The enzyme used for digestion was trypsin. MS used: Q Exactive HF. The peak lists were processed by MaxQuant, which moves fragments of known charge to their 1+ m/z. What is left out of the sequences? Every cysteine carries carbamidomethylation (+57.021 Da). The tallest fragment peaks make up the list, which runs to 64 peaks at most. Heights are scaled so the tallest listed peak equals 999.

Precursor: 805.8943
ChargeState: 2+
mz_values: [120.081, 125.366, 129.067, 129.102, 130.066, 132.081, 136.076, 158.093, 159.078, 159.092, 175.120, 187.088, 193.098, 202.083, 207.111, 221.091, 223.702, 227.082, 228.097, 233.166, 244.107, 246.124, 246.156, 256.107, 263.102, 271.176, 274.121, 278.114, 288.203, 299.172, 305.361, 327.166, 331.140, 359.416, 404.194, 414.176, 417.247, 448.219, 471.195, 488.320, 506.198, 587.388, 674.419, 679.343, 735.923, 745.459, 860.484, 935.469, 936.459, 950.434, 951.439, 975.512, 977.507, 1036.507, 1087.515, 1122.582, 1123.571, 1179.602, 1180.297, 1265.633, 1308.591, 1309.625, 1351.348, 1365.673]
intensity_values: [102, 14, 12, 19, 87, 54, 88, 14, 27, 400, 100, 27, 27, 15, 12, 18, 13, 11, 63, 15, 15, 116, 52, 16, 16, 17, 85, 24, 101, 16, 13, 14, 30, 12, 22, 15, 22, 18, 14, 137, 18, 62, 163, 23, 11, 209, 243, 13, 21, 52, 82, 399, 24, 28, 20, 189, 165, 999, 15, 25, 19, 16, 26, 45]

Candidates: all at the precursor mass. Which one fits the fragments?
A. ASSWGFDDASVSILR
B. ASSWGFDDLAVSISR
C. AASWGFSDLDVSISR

Select A (ASSWGFDDASVSILR). Count the b and y ions that match: 12 for A, 8 for B and 1 for C.

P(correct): 0.99
Peaks accounted for: imm(F) 120.08; y1-NH3 158.09; b2 159.08; imm(W) 159.09; y1 175.12; b3-H2O 228.10; int(WG) 244.11; int(SW-CO) 246.12; int(SW-H2O) 256.11; int(FD) 263.10; y2-NH3 271.18; int(SW) 274.12; y2 288.20; int(SWG) 331.14; b4-H2O 414.18; b5-H2O 471.20; y4 488.32; y5 587.39; y6 674.42; y7 745.46; y8 860.48; y9 975.51; y10 1122.58; y11 1179.60; y12 1365.67